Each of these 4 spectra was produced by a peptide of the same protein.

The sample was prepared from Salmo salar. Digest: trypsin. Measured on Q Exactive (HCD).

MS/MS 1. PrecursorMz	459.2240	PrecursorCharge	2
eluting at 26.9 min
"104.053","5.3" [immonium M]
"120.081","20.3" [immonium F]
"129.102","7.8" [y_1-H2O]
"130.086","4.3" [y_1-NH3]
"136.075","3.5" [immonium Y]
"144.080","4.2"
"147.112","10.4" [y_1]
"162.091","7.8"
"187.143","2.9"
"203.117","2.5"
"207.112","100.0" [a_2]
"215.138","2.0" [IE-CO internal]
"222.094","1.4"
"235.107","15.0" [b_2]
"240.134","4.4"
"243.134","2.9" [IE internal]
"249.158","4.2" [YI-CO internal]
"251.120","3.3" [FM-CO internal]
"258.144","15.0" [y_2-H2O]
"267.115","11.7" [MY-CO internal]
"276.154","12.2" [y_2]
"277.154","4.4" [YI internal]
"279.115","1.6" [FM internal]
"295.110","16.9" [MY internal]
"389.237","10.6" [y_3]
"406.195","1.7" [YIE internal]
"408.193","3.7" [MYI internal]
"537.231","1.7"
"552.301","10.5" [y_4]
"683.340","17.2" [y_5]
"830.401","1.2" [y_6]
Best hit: SFMYIEK (0.99)

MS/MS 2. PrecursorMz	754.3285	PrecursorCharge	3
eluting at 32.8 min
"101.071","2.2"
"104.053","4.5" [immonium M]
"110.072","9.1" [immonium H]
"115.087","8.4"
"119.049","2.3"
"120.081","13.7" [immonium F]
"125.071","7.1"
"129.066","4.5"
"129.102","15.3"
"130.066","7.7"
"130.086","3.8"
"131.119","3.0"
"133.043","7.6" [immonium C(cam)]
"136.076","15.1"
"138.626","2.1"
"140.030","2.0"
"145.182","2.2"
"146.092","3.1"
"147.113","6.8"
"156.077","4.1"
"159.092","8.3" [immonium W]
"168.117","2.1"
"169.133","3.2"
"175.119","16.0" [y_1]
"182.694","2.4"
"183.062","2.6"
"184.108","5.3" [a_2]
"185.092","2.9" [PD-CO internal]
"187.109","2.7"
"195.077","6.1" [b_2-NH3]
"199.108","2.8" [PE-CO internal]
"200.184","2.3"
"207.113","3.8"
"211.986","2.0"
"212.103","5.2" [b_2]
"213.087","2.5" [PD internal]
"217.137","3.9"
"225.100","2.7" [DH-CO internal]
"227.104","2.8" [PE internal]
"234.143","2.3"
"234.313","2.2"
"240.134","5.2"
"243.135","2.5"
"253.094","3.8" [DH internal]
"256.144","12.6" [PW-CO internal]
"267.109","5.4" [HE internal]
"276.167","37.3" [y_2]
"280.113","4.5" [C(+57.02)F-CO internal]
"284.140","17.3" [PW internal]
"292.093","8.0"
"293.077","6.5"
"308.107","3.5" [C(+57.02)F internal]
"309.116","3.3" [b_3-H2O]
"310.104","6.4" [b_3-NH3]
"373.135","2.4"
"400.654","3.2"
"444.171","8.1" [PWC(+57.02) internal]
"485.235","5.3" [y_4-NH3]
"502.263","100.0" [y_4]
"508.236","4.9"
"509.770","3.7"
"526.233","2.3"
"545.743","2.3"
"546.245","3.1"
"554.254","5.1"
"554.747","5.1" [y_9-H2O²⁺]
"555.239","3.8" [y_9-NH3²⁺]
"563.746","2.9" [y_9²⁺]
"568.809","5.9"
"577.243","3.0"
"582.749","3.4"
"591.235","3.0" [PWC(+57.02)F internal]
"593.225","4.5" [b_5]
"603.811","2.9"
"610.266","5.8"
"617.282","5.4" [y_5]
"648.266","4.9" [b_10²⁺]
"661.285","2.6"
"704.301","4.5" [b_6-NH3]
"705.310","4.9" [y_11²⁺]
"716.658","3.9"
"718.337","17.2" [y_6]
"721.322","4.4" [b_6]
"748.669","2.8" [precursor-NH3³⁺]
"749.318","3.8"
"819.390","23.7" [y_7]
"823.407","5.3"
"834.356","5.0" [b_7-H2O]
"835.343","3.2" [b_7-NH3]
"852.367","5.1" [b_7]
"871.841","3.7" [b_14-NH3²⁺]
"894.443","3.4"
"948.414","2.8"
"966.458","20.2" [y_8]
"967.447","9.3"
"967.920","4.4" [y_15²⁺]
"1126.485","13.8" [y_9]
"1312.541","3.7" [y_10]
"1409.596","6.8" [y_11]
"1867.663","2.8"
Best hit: NPDHEKMPWC(+57.02)FTTDPETR (0.99)

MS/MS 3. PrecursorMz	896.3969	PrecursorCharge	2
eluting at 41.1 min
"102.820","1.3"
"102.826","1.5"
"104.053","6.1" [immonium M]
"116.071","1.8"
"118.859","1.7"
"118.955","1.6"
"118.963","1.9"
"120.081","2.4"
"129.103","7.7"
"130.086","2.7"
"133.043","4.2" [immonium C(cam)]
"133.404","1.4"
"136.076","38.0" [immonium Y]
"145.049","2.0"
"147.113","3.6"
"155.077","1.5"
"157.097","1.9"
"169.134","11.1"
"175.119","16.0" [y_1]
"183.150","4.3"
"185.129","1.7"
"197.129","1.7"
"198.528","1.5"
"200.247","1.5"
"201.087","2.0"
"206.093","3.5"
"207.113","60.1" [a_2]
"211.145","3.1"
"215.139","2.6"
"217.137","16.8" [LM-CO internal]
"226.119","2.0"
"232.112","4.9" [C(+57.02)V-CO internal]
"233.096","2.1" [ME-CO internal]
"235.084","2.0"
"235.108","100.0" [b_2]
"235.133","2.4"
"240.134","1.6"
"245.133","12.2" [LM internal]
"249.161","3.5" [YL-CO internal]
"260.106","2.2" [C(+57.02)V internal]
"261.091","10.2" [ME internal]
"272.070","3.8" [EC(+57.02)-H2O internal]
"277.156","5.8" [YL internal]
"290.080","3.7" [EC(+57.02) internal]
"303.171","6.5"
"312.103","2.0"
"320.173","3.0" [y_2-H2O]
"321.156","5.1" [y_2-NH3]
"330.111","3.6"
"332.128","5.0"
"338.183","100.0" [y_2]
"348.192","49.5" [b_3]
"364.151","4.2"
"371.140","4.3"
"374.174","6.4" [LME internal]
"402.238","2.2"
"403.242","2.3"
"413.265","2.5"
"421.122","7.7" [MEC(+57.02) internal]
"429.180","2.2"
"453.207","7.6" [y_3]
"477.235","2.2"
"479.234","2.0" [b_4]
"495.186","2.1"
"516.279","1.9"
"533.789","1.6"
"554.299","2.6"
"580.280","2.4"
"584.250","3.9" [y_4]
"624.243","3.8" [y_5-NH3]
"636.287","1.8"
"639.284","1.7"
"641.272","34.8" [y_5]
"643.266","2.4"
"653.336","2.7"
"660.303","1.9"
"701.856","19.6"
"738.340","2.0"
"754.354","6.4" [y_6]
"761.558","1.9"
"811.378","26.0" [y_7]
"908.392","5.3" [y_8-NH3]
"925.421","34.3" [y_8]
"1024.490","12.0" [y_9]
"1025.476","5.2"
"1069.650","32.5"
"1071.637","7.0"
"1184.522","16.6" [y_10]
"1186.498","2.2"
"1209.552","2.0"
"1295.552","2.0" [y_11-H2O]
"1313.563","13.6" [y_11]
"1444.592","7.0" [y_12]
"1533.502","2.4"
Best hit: AYLMEC(+57.02)VNGIGMDYR (0.99)

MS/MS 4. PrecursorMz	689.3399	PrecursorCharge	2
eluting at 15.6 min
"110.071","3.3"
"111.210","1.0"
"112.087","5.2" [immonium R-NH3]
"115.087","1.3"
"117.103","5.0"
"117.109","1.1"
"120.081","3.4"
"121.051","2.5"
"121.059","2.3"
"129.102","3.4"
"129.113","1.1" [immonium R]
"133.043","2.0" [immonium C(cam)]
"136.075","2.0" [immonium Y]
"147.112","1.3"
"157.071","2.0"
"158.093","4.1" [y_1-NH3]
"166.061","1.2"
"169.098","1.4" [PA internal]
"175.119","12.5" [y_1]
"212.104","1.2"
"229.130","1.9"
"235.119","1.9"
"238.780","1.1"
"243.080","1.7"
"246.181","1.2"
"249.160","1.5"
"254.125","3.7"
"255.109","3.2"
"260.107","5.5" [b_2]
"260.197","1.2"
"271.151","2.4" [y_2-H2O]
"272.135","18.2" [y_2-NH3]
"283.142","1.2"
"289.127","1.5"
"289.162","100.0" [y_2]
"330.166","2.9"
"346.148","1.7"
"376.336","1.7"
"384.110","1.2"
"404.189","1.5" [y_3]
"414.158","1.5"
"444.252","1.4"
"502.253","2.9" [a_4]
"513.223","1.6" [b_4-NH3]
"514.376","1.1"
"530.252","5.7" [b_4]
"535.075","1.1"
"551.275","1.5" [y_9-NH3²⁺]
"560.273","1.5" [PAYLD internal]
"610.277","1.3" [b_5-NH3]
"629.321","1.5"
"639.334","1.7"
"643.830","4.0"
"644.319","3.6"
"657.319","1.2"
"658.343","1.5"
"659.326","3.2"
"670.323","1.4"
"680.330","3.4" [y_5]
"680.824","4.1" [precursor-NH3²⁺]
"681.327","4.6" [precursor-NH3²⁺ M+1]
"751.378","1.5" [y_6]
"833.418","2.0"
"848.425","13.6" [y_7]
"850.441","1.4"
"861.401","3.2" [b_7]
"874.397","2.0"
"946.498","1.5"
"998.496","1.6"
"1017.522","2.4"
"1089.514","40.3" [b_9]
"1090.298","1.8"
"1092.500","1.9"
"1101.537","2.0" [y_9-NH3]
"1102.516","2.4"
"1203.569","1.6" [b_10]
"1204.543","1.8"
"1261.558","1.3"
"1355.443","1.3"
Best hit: VC(+57.02)NRPAYLDNR (0.99)

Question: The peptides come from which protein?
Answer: Plasminogen (LOC106571394, A0A1S3MAB2).

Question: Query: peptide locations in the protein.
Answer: SFMYIEK (63-69), AYLMECVNGIGMDYR (98-112), NPDHEKMPWCFTTDPETR (326-343), VCNRPAYLDNR (723-733).

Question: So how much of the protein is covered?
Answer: 51 of its 806 residues (6%).